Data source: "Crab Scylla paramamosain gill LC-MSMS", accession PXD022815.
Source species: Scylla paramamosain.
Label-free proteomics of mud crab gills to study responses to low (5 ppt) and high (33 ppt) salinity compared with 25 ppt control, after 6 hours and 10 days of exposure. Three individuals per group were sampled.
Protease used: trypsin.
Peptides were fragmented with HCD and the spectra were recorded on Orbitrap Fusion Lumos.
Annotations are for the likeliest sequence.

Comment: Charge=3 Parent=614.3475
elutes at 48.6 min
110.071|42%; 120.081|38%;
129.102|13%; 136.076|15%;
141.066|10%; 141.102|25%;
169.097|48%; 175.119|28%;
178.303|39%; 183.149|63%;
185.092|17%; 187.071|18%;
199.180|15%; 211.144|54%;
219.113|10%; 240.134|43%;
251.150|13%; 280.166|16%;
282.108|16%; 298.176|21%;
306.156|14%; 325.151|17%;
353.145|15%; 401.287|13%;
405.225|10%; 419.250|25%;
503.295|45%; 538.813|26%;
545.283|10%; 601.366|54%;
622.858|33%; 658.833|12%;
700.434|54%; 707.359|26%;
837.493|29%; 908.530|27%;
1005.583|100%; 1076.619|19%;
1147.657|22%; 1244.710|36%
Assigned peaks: y1 +R = 175.119 | y3 +LL = 401.287 | y5 +AE = 601.366 | y6 +V = 700.434 | y7 +H = 837.493 | y7++ = 419.250 | y8 +A = 908.530 | y9 +P = 1005.583 | y9++ = 503.295 | y10 +A = 1076.619 | y10++ = 538.813 | y11 +A = 1147.657 | y12 +P = 1244.710 | y12++ = 622.858 | b2 +AD = 187.071 | b4-H2O = 353.145 | internal PA-CO = 141.102 | internal PA = 169.097 | internal PI-CO = 183.149 | internal SP = 185.092 | internal PI = 211.144 | internal PAA = 240.134 | internal SPI-H2O = 280.166 | internal SPI = 298.176 | internal PAH = 306.156 | internal PAHV = 405.225 | internal PAAPAH = 545.283 | imm(H) = 110.071
Sequence: ADSPIIPAAPAHVAELLR
How sure: confident
Mods: none; Theoretical neutral mass: 1840.0207 Da; Precursor mass error: -0.0 ppm; Intensity explained: 80%; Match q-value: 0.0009; Species: Scylla paramamosain